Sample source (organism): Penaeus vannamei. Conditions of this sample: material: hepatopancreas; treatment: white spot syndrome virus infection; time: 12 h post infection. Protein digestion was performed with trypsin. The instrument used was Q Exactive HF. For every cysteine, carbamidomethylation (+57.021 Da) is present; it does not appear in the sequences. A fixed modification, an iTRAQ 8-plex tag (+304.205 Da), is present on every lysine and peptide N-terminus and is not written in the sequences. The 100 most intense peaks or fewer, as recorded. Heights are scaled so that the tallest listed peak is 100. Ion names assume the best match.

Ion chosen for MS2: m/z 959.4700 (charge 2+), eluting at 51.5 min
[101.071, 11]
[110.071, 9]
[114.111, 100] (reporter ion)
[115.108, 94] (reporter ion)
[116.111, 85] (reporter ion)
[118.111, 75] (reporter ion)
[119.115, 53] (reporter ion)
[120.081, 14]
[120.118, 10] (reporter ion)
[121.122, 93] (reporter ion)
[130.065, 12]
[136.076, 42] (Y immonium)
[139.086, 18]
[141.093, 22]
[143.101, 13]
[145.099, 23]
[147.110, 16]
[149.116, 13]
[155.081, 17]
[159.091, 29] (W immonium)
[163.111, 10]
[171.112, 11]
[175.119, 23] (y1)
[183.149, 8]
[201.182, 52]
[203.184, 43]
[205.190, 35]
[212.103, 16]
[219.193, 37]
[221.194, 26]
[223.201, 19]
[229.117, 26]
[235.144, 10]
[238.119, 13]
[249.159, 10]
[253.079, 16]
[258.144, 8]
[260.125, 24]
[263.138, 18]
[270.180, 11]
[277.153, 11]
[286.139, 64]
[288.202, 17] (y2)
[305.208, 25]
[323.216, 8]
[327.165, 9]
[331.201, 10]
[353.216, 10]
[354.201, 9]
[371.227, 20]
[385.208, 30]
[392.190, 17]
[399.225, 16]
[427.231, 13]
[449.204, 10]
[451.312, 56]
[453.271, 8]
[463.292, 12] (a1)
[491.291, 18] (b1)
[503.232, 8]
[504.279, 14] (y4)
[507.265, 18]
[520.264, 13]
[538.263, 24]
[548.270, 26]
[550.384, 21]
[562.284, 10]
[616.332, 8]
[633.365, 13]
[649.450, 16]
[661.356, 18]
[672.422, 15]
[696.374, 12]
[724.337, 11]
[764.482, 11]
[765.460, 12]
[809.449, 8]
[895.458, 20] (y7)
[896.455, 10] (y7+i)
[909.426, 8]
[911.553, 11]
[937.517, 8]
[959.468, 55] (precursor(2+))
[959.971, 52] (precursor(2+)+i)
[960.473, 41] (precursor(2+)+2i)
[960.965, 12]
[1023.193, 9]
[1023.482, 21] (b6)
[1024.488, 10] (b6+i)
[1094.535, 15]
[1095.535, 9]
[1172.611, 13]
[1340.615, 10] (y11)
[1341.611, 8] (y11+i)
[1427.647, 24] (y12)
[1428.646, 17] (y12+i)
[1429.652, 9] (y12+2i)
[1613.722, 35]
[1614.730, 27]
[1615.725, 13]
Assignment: WSGLCDVYESELR, fairly high
Theoretical neutral mass: 1916.9245 Da
Precursor mass error: +0.5 ppm
Matched intensity: 42%
Bond coverage: 6 of 12
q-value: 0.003
Protein: 26S proteasome non-ATPase regulatory subunit 12 (C7M84_022494, A0A3R7PVZ7)
Protein's organism: Penaeus vannamei
Neutral mass: 1916.925 Da
Residues the ladder does not order: G3-D6, V7-E9, S10-E11